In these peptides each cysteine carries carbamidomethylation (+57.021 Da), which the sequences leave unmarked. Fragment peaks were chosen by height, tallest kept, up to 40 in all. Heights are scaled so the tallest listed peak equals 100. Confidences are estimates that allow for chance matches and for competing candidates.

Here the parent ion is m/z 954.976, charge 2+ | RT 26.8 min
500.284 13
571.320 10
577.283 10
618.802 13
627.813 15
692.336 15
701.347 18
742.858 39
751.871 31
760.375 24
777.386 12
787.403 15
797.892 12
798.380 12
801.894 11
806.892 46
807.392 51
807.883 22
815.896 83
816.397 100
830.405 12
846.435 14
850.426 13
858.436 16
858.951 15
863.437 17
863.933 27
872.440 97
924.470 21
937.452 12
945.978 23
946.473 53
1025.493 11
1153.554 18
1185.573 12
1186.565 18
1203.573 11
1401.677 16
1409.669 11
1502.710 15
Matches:
1. KSGQVATDHTGATFTQLF	99%
PTMs: none | Explained intensity: 78% | Backbone bonds with an ion: 11 of 17 | Protein: Pentapeptide repeat protein (MXAN_5913, Q1CZX3) | Taxon: Myxococcus xanthus | Precursor neutral mass: 1907.937 Da
Identified fragments:
500.284 13 b5
571.320 10 b6
577.283 10 b12^2
618.802 13 b13-H2O^2
627.813 15 b13^2
692.336 15 b14-H2O^2
701.347 18 b14^2
742.858 39 b15-H2O^2
751.871 31 b15^2
760.375 24 ?
777.386 12 ?
787.403 15 b8
797.892 12 ?
798.380 12 ?
801.894 11 ?
806.892 46 b16-H2O^2
807.392 51 b16-NH3^2
807.883 22 ?
815.896 83 b16^2
816.397 100 b16^2 isotope
830.405 12 ?
846.435 14 ?
850.426 13 ?
858.436 16 ?
858.951 15 ?
863.437 17 b17-H2O^2
863.933 27 b17-NH3^2
872.440 97 b17^2
924.470 21 b9
937.452 12 ?
945.978 23 parent-H2O^2
946.473 53 parent-NH3^2
1025.493 11 b10
1153.554 18 b12
1185.573 12 ?
1186.565 18 ?
1203.573 11 ?
1401.677 16 b14
1409.669 11 y13
1502.710 15 b15

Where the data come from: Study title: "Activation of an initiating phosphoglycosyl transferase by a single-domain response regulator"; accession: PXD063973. Sample species: Myxococcus xanthus DK 1622. The sample: strain: DK1622 background; material: cells. Peptides were produced with trypsin as the protease. Instrument and fragmentation method: Orbitrap Exploris 480, HCD.